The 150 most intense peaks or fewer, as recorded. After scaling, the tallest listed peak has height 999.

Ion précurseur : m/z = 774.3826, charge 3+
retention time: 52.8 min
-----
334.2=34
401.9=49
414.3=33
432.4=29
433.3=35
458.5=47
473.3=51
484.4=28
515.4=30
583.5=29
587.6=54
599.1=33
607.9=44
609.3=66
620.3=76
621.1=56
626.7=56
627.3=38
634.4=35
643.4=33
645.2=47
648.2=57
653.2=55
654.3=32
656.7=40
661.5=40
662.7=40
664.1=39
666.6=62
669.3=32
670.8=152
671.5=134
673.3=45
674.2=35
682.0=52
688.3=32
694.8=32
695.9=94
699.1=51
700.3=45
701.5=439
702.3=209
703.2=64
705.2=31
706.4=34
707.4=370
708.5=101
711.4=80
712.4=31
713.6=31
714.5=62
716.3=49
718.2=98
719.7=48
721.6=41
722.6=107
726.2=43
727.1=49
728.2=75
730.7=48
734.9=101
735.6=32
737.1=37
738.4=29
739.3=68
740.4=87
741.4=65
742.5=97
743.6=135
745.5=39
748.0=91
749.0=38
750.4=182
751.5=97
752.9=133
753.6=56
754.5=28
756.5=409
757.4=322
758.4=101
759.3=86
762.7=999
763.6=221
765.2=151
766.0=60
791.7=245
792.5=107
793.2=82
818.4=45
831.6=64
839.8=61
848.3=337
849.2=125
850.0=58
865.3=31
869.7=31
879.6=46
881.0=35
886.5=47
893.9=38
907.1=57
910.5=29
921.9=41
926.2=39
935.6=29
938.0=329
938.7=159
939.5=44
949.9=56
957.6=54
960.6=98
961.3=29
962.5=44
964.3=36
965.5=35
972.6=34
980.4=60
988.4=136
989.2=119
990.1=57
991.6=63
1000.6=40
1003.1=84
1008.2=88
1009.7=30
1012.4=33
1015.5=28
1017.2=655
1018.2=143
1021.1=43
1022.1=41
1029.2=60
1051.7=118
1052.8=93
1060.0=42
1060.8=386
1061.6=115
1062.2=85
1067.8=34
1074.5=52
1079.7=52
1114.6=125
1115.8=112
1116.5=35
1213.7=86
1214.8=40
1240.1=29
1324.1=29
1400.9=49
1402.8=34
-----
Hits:
* DVQVDIYPENMTEENVVKAK, probability 90%
Molecular formula: C100H161N25O36S
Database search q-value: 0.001
Precursor neutral mass: 2320.126 Da
Stretches of unproven order: D1-M11, T12-V16, K18-K20
Annotation: 1017.2 y9, 938.7 b16++, 988.4 b17++, 1018.2 y9 iso1

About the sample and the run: Sample origin: Clostridioides difficile 050-P50-2011. Experimental condition: material: cells (cytoplasmic proteome); genotype: wild type; treatment: low iron; dose: 0.2 µM iron; time: exponential growth phase; medium: Clostridium difficile minimal medium (CDMM). The proteins underwent trypsin digestion. Acquired on LTQ Orbitrap Elite with CID. Fragments were measured at unit resolution, so match them within 0.5 m/z.